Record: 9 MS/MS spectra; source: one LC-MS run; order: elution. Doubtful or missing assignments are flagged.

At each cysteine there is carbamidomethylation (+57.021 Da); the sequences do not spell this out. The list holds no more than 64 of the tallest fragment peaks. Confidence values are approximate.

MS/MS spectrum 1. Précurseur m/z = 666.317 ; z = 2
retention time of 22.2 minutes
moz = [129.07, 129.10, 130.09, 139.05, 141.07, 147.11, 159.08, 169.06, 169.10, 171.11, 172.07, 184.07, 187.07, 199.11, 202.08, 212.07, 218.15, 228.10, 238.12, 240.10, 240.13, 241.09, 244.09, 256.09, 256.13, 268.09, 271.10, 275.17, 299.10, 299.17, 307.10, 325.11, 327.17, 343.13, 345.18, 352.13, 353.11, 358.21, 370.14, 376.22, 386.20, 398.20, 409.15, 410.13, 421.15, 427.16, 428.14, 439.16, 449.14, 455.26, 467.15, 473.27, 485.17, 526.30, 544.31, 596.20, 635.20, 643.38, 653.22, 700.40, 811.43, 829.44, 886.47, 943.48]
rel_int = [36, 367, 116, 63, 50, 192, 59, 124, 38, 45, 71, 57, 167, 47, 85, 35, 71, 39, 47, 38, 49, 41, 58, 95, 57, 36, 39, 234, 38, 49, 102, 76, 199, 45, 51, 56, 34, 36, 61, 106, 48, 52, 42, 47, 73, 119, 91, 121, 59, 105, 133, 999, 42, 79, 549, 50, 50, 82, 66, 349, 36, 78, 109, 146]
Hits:
1) EGSNGGEGVAPTGAK via the M+1 peak (prob. 0.99)
Mods: none; Molecular formula: C53H87N17O23; Monoisotopic mass: 1329.6161 Da
Annotation: 147.11 = y1 +K; 218.15 = y2 +A; 275.17 = y3 +G; 376.22 = y4 +T; 473.27 = y5 +P; 544.31 = y6 +A; 643.38 = y7 +V; 700.40 = y8 +G; 829.44 = y9 +E; 886.47 = y10 +G; 943.48 = y11 +G; 187.07 = b2 +EG; 129.10 = y1-H2O; 130.09 = y1-NH3; 358.21 = y4-H2O; 455.26 = y5-H2O; 526.30 = y6-H2O; 811.43 = y9-H2O; 169.06 = b2-H2O; 256.09 = b3-H2O; 370.14 = b4-H2O; 427.16 = b5-H2O; 428.14 = b5-NH3; 485.17 = b6-NH3; 159.08 = a2; 129.07 = int GA; 169.10 = int AP; 171.11 = int VA; 172.07 = int NG; 184.07 = int SN-H2O; 199.11 = int PT; 202.08 = int SN; 238.12 = int PTG-H2O; 244.09 = int GGE; 256.13 = int PTG; 327.17 = int APTG

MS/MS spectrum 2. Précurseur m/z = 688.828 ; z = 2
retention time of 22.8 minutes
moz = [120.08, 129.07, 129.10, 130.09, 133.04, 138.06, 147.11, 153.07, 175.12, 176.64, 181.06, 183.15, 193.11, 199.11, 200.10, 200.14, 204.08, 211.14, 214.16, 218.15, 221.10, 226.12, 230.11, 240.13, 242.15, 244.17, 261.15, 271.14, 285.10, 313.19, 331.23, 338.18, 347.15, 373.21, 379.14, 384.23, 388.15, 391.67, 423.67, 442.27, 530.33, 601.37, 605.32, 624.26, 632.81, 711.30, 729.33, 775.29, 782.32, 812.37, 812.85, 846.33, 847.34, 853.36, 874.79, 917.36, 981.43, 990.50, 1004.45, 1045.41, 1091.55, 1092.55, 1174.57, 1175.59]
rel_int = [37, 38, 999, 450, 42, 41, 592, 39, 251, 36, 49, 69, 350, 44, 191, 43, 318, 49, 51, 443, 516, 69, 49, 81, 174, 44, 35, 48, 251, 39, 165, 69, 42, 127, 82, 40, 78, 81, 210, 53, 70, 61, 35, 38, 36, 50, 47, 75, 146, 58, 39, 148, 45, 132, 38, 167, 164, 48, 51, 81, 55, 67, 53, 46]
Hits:
1) HM[Oxidation]TCTQAAQIAK via the M+1 peak (prob. 0.98)
Mods: oxidation on M2; Molecular formula: C55H94N18O19S2; Monoisotopic mass: 1374.6384 Da
Annotation: 147.11 = y1 +K; 218.15 = y2 +A; 331.23 = y3 +I; 530.33 = y5 +AQ; 601.37 = y6 +A; 990.50 = y9 +CTQ; 1091.55 = y10 +T; 285.10 = b2 +HM[Oxidation]; 775.29 = b6; 388.15 = b6²⁺; 846.33 = b7 +A; 423.67 = b7²⁺; 917.36 = b8 +A; 1045.41 = b9 +Q; 129.10 = y1-H2O; 130.09 = y1-NH3; 200.14 = y2-H2O; 442.27 = y4-NH3; 221.10 = b2-CH4SO; 379.14 = b6-H2O²⁺; 782.32 = b7-CH4SO; 853.36 = b8-CH4SO; 981.43 = b9-CH4SO; 271.14 = int QAA; 313.19 = int AQI; 384.23 = int AAQI; 133.04 = immonium C(cam); 1092.55 = y10 M+1

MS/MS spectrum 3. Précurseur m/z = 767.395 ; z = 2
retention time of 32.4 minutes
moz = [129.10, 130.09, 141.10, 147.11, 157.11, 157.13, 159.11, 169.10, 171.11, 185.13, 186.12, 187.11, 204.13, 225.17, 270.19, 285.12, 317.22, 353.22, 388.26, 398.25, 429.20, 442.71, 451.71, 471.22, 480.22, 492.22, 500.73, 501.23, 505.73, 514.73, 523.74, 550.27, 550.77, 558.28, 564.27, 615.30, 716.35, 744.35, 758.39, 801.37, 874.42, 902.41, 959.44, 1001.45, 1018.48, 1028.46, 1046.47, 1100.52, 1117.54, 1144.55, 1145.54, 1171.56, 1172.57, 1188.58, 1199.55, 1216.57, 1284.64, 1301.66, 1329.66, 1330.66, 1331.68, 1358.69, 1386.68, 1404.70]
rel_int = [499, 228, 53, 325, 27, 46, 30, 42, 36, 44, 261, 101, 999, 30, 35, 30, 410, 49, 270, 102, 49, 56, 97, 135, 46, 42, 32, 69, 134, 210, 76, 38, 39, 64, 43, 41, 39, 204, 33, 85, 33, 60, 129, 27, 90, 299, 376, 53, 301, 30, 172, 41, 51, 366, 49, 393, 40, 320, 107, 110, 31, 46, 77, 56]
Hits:
1) RLQCGEGTGSVALGK via the M+1 peak (prob. 0.99)
Mods: only the fixed ones; Molecular formula: C62H109N21O22S; Monoisotopic mass: 1531.7777 Da
Annotation: 147.11 = y1 +K; 204.13 = y2 +G; 317.22 = y3 +L; 388.26 = y4 +A; 270.19 = b2 +RL; 398.25 = b3 +Q; 558.28 = b4 +C; 615.30 = b5 +G; 744.35 = b6 +E; 801.37 = b7 +G; 902.41 = b8 +T; 451.71 = b8²⁺; 959.44 = b9 +G; 480.22 = b9²⁺; 1046.47 = b10 +S; 523.74 = b10²⁺; 1145.54 = b11 +V; 1216.57 = b12 +A; 1329.66 = b13 +L; 1386.68 = b14 +G; 129.10 = y1-H2O; 130.09 = y1-NH3; 186.12 = y2-H2O; 187.11 = y2-NH3; 442.71 = b8-H2O²⁺; 471.22 = b9-H2O²⁺; 1028.46 = b10-H2O; 514.73 = b10-H2O²⁺; 564.27 = b11-H2O²⁺; 1199.55 = b12-NH3; 716.35 = a6; 874.42 = a8; 1018.48 = a10; 1117.54 = a11; 1188.58 = a12; 1301.66 = a13; 1358.69 = a14; 758.39 = precursor-NH3²⁺; 157.13 = int AL-CO; 171.11 = int VA; 185.13 = int AL; 1330.66 = b13 M+1

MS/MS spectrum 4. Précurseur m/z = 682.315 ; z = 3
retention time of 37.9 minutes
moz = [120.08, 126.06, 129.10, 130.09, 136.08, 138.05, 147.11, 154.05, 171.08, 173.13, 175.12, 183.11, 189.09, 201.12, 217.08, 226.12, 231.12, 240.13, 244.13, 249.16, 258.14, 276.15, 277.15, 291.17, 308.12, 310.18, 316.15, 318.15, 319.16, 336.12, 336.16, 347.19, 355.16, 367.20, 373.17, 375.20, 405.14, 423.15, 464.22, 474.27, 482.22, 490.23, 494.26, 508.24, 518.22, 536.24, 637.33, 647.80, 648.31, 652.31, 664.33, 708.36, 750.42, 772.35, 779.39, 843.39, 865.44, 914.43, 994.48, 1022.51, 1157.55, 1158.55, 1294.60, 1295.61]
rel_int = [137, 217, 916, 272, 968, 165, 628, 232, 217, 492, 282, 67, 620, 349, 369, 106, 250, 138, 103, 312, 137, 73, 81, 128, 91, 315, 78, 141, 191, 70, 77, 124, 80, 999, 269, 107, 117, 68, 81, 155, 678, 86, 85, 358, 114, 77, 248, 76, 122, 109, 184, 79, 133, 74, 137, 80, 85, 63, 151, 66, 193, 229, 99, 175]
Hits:
1) SETSSEKHYEDIYVAER via the M+2 peak (prob. 0.99)
Mods: none; Molecular formula: C87H131N23O34; Monoisotopic mass: 2041.9229 Da
Annotation: 175.12 = y1 +R; 375.20 = y3 +AE; 474.27 = y4 +V; 637.33 = y5 +Y; 319.16 = y5²⁺; 750.42 = y6 +I; 865.44 = y7 +D; 994.48 = y8 +E; 1157.55 = y9 +Y; 1294.60 = y10 +H; 647.80 = y10²⁺; 217.08 = b2 +SE; 367.20 = y6-NH3²⁺; 189.09 = a2; 136.08 = immonium Y; 648.31 = y10²⁺ M+1; 1158.55 = y9 M+1; 1295.61 = y10 M+1

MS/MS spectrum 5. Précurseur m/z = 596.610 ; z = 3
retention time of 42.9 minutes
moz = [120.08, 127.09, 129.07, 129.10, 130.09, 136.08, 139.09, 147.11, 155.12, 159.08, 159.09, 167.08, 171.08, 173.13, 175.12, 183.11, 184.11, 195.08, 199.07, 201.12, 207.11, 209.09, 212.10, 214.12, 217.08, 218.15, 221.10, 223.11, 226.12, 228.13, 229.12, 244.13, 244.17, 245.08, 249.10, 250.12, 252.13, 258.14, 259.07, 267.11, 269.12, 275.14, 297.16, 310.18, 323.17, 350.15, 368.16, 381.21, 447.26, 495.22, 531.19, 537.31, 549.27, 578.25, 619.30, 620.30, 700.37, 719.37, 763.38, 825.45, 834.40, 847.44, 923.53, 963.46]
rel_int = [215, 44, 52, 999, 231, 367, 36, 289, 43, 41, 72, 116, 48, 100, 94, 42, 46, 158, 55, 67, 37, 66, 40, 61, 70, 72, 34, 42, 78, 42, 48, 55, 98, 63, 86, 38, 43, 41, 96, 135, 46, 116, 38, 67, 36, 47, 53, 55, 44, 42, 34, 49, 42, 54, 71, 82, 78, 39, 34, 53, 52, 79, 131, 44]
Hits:
1) QM[Oxidation]ASDFKAEWETQAK via the M+2 peak (prob. 0.60)
Annotation: 147.11 = y1 +K; 218.15 = y2 +A; 447.26 = y4 +TQ; 129.10 = y1-H2O; 130.09 = y1-NH3; 201.12 = y2-NH3; 212.10 = b2-CH4SO; 259.07 = b2-NH3; 531.19 = b5-H2O; 120.08 = immonium F; 159.09 = immonium W

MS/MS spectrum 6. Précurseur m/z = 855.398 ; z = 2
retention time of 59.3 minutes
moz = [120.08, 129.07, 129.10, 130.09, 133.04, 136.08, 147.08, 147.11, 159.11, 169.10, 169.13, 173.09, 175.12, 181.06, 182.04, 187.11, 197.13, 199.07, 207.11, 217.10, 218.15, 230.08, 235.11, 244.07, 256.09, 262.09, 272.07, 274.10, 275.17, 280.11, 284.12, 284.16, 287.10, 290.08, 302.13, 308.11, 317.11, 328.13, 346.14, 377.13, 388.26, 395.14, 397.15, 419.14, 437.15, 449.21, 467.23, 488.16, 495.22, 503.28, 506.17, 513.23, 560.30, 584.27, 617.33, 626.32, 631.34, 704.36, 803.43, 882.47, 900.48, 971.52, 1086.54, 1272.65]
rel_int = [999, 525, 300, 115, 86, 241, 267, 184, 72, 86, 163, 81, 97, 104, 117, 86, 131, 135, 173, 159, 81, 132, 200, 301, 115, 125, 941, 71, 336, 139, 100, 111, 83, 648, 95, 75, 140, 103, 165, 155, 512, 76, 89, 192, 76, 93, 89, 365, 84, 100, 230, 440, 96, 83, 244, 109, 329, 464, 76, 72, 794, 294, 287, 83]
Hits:
1) ECFSVDAPVSGGDIGAK via the M+1 peak (prob. 0.99)
Mods: only the fixed ones; Molecular formula: C72H113N19O27S; Monoisotopic mass: 1707.7774 Da
Annotation: 147.11 = y1 +K; 218.15 = y2 +A; 275.17 = y3 +G; 388.26 = y4 +I; 503.28 = y5 +D; 560.30 = y6 +G; 617.33 = y7 +G; 704.36 = y8 +S; 803.43 = y9 +V; 900.48 = y10 +P; 971.52 = y11 +A; 1086.54 = y12 +D; 1272.65 = y14 +SV; 290.08 = b2 +EC; 437.15 = b3 +F; 129.10 = y1-H2O; 130.09 = y1-NH3; 882.47 = y10-H2O; 272.07 = b2-H2O; 419.14 = b3-H2O; 506.17 = b4-H2O; 262.09 = a2; 129.07 = int GA; 159.11 = int SV-CO; 169.10 = int AP; 169.13 = int PV-CO; 187.11 = int SV; 197.13 = int PV; 207.11 = int FS-CO; 217.10 = int FS-H2O; 230.08 = int GGD; 235.11 = int FS; 280.11 = int CF-CO; 284.12 = int DAP; 284.16 = int PVS; 302.13 = int SVD; 308.11 = int CF; 317.11 = int SGGD; 377.13 = int CFS-H2O; 395.14 = int CFS; 449.21 = int FSVD; 513.23 = int PVSGGD; 120.08 = immonium F; 133.04 = immonium C(cam)

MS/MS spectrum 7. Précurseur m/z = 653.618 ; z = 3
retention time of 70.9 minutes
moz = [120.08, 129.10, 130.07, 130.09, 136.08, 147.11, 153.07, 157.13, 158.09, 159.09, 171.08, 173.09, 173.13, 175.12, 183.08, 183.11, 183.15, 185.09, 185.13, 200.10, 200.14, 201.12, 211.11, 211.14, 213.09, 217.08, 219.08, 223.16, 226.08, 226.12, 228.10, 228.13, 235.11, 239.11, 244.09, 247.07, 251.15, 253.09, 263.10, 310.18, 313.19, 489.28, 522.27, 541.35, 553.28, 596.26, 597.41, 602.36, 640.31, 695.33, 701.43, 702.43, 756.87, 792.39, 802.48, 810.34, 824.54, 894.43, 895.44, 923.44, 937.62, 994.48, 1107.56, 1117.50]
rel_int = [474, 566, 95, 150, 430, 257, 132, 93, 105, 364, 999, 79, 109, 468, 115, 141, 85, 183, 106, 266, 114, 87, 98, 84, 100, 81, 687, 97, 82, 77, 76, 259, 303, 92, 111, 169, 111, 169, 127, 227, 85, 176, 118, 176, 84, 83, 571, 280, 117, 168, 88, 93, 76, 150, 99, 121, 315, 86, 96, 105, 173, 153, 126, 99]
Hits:
1) DMENLTHDAGSFSGWYK via the M+1 peak (prob. 0.85)
Mods: none; Molecular formula: C86H120N22O29S; Monoisotopic mass: 1956.8312 Da
Annotation: 147.11 = y1 +K; 310.18 = y2 +Y; 553.28 = y4 +GW; 640.31 = y5 +S; 1117.50 = y10; 247.07 = b2 +DM; 129.10 = y1-H2O; 130.09 = y1-NH3; 219.08 = a2; 120.08 = immonium F; 136.08 = immonium Y; 159.09 = immonium W

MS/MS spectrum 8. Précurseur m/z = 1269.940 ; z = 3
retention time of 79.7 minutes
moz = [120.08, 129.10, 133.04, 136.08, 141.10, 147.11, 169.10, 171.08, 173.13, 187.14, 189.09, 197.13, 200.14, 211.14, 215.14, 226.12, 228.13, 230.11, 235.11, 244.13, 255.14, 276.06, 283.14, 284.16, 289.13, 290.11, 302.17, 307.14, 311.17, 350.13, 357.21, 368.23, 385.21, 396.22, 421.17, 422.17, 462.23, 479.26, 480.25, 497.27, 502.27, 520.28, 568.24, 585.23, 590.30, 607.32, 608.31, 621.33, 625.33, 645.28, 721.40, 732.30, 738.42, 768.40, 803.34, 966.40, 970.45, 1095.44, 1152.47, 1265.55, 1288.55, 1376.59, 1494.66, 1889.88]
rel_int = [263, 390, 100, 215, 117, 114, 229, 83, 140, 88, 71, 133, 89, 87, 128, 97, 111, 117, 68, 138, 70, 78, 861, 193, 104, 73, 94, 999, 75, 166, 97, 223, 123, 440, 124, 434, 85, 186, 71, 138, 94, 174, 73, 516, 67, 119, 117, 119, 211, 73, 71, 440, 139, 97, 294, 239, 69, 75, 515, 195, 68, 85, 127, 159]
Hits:
1) IDKYTFSDCTGLTSITLPANLTQIGEYAFYDCK via the M+2 peak (prob. 0.99)
Mods: only the fixed ones; Molecular formula: C170H257N39O56S2; Monoisotopic mass: 3804.7903 Da
Annotation: 147.11 = y1 +K; 307.14 = y2 +C; 422.17 = y3 +D; 585.23 = y4 +Y; 732.30 = y5 +F; 803.34 = y6 +A; 966.40 = y7 +Y; 1095.44 = y8 +E; 1152.47 = y9 +G; 1265.55 = y10 +I; 1494.66 = y12 +TQ; 1889.88 = y16; 357.21 = b3 +IDK; 520.28 = b4 +Y; 621.33 = b5 +T; 768.40 = b6 +F; 970.45 = b8 +SD; 1288.55 = b11 +CTG; 129.10 = y1-H2O; 289.13 = y2-H2O; 290.11 = y2-NH3; 1376.59 = y11-NH3; 502.27 = b4-H2O; 141.10 = int PA-CO; 169.10 = int PA; 171.08 = int TS-H2O; 187.14 = int LT-CO; 189.09 = int TS; 197.13 = int LT-H2O; 200.14 = int NL-CO; 211.14 = int LP; 215.14 = int LT; 228.13 = int NL; 230.11 = int TQ; 235.11 = int FS; 244.13 = int DK; 276.06 = int DC; 283.14 = int PAN; 302.17 = int LTS; 350.13 = int FSD; 396.22 = int LPAN; 421.17 = int GEYA; 497.27 = int PANLT; 625.33 = int PANLTQ; 120.08 = immonium F; 133.04 = immonium C(cam); 136.08 = immonium Y

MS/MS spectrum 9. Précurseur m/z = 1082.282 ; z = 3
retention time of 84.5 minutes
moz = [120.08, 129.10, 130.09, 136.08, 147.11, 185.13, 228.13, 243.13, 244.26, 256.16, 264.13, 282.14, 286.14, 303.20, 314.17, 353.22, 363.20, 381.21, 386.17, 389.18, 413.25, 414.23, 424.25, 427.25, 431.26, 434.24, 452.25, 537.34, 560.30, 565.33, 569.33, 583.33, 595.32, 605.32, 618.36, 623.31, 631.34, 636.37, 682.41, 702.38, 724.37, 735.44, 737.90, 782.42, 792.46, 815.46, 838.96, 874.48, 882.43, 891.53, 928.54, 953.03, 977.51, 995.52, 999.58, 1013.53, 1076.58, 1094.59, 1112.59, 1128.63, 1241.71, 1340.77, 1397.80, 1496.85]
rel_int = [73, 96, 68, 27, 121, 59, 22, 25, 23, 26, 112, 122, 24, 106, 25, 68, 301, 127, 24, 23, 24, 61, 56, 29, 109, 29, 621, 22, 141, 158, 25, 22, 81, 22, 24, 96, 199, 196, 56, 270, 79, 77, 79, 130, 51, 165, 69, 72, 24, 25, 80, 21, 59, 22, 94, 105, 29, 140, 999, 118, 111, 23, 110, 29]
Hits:
1) EPFGPLTGTLVPPSVAIAVGVIEALLAAEQGVK via the M+1 peak (prob. 0.99)
Mods: none; Molecular formula: C150H247N35O44; Monoisotopic mass: 3242.8166 Da
Annotation: 147.11 = y1 +K; 303.20 = y3 +GV; 431.26 = y4 +Q; 560.30 = y5 +E; 631.34 = y6 +A; 702.38 = y7 +A; 815.46 = y8 +L; 928.54 = y9 +L; 999.58 = y10 +A; 1128.63 = y11 +E; 1241.71 = y12 +I; 1340.77 = y13 +V; 1397.80 = y14 +G; 1496.85 = y15 +V; 1013.53 = b10; 1112.59 = b11 +V; 129.10 = y1-H2O; 130.09 = y1-NH3; 413.25 = y4-H2O; 414.23 = y4-NH3; 623.31 = b6-H2O; 724.37 = b7-H2O; 882.43 = b9-H2O; 995.52 = b10-H2O; 1094.59 = b11-H2O; 185.13 = int AI; 228.13 = int AVG; 243.13 = int IE; 256.16 = int AIA; 264.13 = int PPS-H2O; 282.14 = int PPS; 314.17 = int IEA; 381.21 = int VPPS; 386.17 = int AEQG; 427.25 = int IEAL; 452.25 = int PPSVA; 565.33 = int PPSVAI; 120.08 = immonium F

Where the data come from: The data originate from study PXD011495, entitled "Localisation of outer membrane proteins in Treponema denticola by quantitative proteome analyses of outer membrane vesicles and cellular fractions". The sample comes from Treponema denticola ATCC 35405. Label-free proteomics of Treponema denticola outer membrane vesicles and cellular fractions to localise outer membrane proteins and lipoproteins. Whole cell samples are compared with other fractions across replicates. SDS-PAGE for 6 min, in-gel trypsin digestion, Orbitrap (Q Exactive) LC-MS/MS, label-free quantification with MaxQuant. Sample conditions: strain: ATCC 35405. The digesting enzyme was trypsin. Data were collected on Q Exactive.